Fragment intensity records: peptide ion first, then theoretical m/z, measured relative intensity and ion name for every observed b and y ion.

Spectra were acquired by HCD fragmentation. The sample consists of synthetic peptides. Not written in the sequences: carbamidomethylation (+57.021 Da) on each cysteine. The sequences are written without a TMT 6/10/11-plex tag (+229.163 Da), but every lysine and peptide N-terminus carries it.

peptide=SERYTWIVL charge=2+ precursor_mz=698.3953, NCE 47
132.102	21	y1
231.170	38	y2
317.202	51	b1
383.208	17	b4++
433.732	68	b5++
446.245	100	b2
526.772	68	b6++
583.314	11	b7++
602.346	34	b3
765.409	13	b4
866.457	49	b5
950.546	9	y7
1052.536	23	b6
1165.620	6	b7

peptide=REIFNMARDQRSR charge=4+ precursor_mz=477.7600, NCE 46
175.119	89	y1
193.639	26	b1++
209.630	7	y3++
258.161	27	b2++
262.151	38	y2
273.659	100	y4++
314.703	9	b3++
386.271	8	b1
388.237	17	b4++
445.258	92	b5++
454.910	12	b9+++
510.779	17	b6++
515.314	12	b2
546.311	23	y4
567.283	6	y9++
578.640	5	b12+++
681.861	10	b9++
697.359	4	y11++
745.890	6	b10++
775.466	5	b4
889.509	14	b5
1091.587	5	b7

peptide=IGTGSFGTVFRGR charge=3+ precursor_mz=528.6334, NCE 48
175.119	97	y1
194.624	5	y3++
232.140	67	y2
268.159	4	y4++
317.693	7	y5++
343.254	86	b1
388.242	4	y3
396.727	9	y7++
400.276	73	b2
470.262	8	y8++
501.323	61	b3
513.778	5	y9++
535.310	8	y4
542.288	7	y10++
558.345	100	b4
592.812	4	y11++
621.323	14	y12++
634.378	7	y5
645.377	97	b5
792.445	18	y7
849.467	15	b7
939.516	4	y8

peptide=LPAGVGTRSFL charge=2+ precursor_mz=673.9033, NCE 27
279.170	2	y2
343.254	100	b1
440.307	1	b2
491.306	8	b8++
502.780	5	y10++
511.344	3	b3
534.822	3	b9++
568.366	1	b4
608.356	6	b10++
667.434	3	b5
680.373	2	y6
836.462	1	y8
1004.552	32	y10